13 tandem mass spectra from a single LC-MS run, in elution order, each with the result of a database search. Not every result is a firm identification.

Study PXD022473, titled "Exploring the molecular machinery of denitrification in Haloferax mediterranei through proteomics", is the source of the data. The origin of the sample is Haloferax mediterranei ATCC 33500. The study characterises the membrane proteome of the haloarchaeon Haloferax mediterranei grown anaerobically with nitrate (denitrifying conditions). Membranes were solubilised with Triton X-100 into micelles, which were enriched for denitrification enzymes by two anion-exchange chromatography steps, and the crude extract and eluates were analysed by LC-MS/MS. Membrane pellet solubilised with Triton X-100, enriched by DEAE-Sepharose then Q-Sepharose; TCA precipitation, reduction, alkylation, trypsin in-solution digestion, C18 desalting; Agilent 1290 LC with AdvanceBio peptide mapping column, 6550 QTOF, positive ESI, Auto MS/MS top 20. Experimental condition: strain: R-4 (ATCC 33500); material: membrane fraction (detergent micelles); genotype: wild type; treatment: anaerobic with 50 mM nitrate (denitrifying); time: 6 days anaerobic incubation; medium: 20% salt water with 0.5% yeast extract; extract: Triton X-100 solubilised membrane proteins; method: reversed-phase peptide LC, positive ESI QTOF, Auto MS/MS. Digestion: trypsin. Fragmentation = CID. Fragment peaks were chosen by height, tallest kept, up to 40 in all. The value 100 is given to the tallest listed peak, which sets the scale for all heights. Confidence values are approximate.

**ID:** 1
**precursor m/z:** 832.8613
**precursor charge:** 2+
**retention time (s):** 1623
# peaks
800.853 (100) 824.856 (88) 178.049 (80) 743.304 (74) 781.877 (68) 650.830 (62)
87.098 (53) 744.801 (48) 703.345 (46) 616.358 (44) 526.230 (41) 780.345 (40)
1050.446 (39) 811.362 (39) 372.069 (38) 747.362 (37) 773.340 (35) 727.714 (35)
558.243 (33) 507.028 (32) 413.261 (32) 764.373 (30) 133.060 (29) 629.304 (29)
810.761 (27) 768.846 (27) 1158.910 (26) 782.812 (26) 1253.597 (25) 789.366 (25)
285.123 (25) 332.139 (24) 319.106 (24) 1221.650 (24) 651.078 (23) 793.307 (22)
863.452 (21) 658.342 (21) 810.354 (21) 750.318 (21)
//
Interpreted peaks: 780.345 y13-H2O++ | 789.366 y13++
Proposed peptide: STETQDGEDDLK[+42.0106]ER [0.35] / [+42.0106]-STETQDGEDDLKER [0.20]

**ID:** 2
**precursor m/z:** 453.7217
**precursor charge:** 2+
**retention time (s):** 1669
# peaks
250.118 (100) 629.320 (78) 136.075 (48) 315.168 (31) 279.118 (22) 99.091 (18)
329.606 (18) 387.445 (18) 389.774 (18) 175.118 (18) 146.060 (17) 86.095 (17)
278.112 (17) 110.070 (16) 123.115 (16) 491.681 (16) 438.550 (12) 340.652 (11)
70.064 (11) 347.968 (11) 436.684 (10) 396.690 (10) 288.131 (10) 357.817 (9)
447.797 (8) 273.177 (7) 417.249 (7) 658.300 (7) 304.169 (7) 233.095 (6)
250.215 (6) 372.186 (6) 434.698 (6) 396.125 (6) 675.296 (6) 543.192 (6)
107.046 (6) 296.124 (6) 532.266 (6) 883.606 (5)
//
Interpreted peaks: 70.064 immonium P | 86.095 immonium L/I | 136.075 immonium Y | 175.118 y1 | 250.118 a2 | 278.112 b2 | 315.168 y5++ | 396.690 y6++ | 417.249 y3 | 532.266 y4 | 629.320 y5
Proposed peptide: NYPDIER [0.60]

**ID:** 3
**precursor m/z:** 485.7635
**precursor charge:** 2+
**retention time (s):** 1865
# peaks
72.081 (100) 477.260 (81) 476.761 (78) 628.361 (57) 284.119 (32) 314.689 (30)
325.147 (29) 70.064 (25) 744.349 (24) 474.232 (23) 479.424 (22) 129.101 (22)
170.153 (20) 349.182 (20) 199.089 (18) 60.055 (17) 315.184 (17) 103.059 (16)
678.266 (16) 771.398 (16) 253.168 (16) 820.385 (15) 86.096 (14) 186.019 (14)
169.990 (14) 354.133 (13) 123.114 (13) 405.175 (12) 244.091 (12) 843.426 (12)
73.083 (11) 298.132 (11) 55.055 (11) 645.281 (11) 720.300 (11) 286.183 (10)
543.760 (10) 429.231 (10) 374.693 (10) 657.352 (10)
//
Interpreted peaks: no assignments
Proposed peptide: not identified

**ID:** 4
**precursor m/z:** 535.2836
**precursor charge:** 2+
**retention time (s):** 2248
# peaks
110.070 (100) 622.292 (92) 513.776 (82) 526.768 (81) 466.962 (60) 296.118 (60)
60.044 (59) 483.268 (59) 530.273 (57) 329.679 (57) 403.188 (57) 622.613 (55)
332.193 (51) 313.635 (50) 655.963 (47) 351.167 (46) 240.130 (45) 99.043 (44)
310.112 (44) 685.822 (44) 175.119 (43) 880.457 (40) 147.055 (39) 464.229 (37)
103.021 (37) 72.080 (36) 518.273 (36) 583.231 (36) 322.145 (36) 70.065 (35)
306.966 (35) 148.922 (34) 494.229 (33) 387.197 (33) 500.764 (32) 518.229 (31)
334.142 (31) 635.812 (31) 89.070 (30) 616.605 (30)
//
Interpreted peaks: no assignments
Proposed peptide: unidentified

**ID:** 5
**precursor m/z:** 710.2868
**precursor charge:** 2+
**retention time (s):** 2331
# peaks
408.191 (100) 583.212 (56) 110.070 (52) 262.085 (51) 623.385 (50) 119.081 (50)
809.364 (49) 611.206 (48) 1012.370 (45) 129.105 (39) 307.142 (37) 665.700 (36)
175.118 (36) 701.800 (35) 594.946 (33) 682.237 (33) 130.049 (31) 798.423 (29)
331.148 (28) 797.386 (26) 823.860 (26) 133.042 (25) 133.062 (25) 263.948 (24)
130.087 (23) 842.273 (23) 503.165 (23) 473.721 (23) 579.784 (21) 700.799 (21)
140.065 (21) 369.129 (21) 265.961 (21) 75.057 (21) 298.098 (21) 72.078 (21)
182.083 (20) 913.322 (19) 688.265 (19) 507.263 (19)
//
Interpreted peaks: no assignments
Proposed peptide: not identified

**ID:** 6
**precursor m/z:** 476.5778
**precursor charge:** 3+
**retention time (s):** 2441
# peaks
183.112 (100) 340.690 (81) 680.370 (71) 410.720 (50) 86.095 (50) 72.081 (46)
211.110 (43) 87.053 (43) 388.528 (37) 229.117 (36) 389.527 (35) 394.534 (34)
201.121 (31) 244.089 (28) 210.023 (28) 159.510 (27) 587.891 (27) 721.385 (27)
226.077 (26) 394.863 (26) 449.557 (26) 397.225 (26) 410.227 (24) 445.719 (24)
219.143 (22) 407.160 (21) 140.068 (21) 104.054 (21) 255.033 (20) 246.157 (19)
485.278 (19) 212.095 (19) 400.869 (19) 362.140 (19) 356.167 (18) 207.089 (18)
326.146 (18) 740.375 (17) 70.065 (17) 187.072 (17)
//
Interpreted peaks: no assignments
Proposed peptide: unidentified

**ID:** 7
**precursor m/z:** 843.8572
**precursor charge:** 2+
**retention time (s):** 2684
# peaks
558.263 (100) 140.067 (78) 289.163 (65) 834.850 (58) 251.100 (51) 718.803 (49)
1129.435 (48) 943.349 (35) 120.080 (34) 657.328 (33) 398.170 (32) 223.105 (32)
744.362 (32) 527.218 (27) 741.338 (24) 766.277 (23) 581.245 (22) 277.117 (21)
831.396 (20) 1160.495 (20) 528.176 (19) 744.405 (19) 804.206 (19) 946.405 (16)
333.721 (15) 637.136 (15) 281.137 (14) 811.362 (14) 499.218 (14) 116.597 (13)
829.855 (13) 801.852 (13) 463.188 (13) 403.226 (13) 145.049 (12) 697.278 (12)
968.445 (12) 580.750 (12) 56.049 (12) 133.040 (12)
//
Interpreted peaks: no assignments
Proposed peptide: no reliable match

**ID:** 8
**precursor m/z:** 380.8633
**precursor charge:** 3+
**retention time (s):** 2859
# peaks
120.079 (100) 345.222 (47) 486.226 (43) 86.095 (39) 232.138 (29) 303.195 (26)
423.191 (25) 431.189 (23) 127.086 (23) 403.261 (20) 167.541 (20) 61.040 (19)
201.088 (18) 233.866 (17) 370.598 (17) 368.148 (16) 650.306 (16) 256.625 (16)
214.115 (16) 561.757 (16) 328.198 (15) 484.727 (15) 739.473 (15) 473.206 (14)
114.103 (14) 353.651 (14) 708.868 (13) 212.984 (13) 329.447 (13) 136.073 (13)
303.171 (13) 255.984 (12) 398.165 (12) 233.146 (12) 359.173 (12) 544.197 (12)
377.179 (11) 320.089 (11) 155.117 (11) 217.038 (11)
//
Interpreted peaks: no assignments
Proposed peptide: unidentified

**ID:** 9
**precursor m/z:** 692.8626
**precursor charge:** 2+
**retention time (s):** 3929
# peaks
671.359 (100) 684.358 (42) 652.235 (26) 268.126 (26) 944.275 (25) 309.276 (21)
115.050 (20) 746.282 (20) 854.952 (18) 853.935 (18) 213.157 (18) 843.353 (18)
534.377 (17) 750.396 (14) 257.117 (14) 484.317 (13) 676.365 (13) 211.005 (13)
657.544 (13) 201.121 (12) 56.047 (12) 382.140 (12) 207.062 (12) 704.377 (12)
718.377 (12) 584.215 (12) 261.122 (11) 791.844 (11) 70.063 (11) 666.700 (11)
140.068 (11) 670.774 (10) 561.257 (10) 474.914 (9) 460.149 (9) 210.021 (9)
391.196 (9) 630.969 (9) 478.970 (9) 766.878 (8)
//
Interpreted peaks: no assignments
Proposed peptide: not identified

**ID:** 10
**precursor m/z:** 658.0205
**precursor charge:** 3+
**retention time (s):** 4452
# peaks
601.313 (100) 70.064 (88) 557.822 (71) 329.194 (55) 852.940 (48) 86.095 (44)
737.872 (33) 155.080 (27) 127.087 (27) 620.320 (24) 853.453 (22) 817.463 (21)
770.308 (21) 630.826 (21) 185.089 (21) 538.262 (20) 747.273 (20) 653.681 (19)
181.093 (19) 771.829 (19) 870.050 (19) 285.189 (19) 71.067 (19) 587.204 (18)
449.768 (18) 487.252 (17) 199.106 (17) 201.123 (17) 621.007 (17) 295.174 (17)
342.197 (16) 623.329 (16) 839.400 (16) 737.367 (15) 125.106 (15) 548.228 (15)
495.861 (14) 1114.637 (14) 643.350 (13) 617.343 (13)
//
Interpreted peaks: 70.064 immonium P | 71.067 immonium P 13C | 86.095 immonium L/I | 329.194 y3 | 601.313 y18+++ | 620.320 y19+++ | 623.329 b13++ | 852.940 y17++
Proposed peptide: LGPPGANAPSFHVALVDPGR [0.40]

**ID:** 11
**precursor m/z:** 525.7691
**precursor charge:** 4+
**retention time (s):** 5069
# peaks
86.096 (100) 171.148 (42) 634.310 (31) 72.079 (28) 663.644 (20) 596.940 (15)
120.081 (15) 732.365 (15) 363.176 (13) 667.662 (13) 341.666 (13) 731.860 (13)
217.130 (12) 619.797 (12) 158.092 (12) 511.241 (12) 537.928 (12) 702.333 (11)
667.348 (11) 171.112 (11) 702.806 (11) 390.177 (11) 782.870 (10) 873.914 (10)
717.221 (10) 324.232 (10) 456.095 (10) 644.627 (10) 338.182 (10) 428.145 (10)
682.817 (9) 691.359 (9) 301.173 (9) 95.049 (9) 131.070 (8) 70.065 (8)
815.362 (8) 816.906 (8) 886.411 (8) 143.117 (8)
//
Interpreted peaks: no assignments
Proposed peptide: unassigned

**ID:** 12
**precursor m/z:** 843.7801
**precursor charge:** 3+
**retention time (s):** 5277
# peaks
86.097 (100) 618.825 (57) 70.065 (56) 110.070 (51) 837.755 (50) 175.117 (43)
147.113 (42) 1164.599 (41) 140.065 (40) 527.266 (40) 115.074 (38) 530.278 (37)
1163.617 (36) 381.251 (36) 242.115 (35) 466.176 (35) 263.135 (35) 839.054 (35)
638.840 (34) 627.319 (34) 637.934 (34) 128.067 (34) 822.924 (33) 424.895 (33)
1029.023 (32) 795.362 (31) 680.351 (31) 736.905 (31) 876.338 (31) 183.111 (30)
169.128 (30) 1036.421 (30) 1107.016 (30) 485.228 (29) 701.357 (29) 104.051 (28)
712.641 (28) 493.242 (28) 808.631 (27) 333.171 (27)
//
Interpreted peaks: no assignments
Proposed peptide: no reliable match

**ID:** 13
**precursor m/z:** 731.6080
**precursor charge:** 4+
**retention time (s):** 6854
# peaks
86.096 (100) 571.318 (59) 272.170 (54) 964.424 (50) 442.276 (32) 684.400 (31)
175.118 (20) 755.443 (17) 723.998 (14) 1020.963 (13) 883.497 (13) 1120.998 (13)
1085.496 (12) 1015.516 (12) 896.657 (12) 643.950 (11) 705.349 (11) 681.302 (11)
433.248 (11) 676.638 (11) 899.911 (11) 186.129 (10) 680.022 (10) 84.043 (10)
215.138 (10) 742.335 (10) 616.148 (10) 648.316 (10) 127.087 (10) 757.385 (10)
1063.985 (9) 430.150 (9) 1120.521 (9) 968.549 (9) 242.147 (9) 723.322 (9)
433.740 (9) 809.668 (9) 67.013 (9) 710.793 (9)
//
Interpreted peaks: no assignments
Proposed peptide: unassigned